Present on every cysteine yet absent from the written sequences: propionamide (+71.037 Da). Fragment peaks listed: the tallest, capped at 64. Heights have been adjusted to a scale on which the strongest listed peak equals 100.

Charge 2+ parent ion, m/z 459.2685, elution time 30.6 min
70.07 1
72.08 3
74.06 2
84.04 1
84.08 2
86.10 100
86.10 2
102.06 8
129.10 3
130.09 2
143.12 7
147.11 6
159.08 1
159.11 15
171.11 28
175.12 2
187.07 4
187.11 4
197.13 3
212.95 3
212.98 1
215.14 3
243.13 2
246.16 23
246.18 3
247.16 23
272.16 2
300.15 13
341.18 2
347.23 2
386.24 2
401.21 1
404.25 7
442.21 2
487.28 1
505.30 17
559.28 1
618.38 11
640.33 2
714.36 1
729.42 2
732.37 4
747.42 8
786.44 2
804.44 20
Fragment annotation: 86.10 = imm. L/I; 171.11 = b2; 804.44 = y8; 505.30 = y5; 300.15 = b3; 618.38 = y6; 102.06 = imm. E; 747.42 = y7; 143.12 = a2; 404.25 = y4; 147.11 = y1; 187.07 = internal GE; 246.18 = y2; 72.08 = imm. V; 197.13 = internal IT-18; 129.10 = y1-18; 215.14 = internal IT; 272.16 = a3; 786.44 = y8-18; 243.13 = internal EI; 386.24 = y4-18; 729.42 = y7-18; 74.06 = imm. T; 130.09 = y1-17; 347.23 = y3; 84.08 = imm. K-17; 487.28 = y5-18; 84.04 = imm. E-18; 159.08 = internal TG; 401.21 = internal GEIT
Top candidate: LGEITGTVK, near certain
Modified residues: none; Elemental formula: C40H72N10O14; Monoisotopic mass: 916.5229 Da; Bond coverage: 8 of 8

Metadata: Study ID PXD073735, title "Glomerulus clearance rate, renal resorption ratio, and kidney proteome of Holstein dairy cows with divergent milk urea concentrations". The sample is from Bos taurus. Conditions of this sample: strain: German Holstein; material: kidney cortex and medulla; medium: total mixed ration, 15% crude protein. Digestion protease: trypsin. Instrument = Q Exactive HF.